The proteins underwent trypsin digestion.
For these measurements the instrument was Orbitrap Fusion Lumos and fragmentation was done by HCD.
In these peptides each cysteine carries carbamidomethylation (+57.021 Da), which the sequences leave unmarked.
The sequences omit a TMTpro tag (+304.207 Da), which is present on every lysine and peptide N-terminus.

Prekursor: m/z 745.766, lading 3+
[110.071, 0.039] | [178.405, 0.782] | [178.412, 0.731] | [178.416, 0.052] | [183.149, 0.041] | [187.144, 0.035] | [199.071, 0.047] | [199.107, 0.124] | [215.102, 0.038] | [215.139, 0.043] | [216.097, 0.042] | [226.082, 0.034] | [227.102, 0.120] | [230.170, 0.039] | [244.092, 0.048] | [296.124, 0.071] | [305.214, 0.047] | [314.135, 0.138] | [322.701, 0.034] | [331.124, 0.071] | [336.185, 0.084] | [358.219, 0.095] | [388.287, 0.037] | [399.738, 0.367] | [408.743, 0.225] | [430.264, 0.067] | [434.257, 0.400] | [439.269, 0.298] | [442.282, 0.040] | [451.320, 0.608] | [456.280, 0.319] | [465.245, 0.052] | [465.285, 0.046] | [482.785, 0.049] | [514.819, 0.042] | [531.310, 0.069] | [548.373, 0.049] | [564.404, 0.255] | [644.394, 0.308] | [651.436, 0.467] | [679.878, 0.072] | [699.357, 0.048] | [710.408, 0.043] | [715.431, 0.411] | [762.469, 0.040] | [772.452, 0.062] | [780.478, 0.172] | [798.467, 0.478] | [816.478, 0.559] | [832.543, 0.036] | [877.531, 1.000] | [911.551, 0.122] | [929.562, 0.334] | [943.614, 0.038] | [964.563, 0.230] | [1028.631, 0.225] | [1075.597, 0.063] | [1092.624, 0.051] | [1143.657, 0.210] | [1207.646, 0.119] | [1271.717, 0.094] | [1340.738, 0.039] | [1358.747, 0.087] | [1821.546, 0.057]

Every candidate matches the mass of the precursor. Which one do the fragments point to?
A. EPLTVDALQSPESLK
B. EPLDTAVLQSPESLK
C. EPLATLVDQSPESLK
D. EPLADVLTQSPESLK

C, that is, EPLATLVDQSPESLK. A count of matched b and y ions gives 15 for A, 15 for B, 21 for C and 16 for D.

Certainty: 99%
Peak annotations:
187.144	internal TL-CO
199.107	internal PE-CO
215.102	internal VD
215.139	internal TL
216.097	internal QS
227.102	internal PE
244.092	internal DQ
296.124	internal SPE-H2O
305.214	tag ion
314.135	internal SPE
331.124	internal DQS
430.264	y5-H2O++
434.257	b1
439.269	y5++
451.320	y1
482.785	y6++
531.310	b2
564.404	y2
644.394	b3
651.436	y3
710.408	y10++
715.431	b4
762.469	y4-H2O
780.478	y4
798.467	b5-H2O
816.478	b5
877.531	y5
911.551	b6-H2O
929.562	b6
964.563	y6
1028.631	b7
1075.597	y7-NH3
1092.624	y7
1143.657	b8
1207.646	y8
1271.717	b9
1340.738	b10-H2O
1358.747	b10